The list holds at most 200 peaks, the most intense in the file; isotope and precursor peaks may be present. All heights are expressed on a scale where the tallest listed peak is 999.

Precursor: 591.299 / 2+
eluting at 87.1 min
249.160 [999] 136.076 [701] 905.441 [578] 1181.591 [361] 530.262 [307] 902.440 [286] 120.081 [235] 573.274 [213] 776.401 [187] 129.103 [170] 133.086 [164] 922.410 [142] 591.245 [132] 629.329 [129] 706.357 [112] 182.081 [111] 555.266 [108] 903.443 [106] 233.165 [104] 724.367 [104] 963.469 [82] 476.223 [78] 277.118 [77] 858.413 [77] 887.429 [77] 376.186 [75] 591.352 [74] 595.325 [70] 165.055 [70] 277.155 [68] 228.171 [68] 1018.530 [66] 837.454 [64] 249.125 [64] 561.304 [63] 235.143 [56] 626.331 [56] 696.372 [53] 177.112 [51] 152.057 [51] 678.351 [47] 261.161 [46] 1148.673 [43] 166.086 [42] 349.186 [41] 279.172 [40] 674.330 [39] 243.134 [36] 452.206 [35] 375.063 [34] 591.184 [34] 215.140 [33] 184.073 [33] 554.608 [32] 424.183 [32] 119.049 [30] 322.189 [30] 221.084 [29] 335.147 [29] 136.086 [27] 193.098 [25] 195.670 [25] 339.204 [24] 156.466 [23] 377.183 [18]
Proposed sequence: YIEFVKGYY
Confidence in the match: firm
Modifications: none
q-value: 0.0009
Protein: Malectin (MLEC, Q14165)
Measured neutral mass: 1180.583 Da
Order not fixed by the main ion series: K6-G7
Marked peaks: 182.081 -> y1, 530.262 -> y4, 629.329 -> y5, 776.401 -> y6, 905.441 -> y7, 1018.530 -> y8, 277.155 -> b2, 837.454 -> b7, 887.429 -> y7-H2O, 249.160 -> a2, 1181.591 -> precursor, 215.140 -> IE-CO internal, 228.171 -> VK internal, 243.134 -> IE internal, 249.125 -> EF-CO internal, 277.118 -> EF internal, 349.186 -> KGY internal, 376.186 -> EFV internal, 120.081 -> immonium F, 136.076 -> immonium Y

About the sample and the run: The sample was prepared from Homo sapiens. The sample: material: primary tumor tissue (colon); clinical group: gastrointestinal stromal tumor; extract: HLA class I peptides (W6/32 immunoprecipitation). Undigested sample; no protease applied. Spectra from Orbitrap Ascend.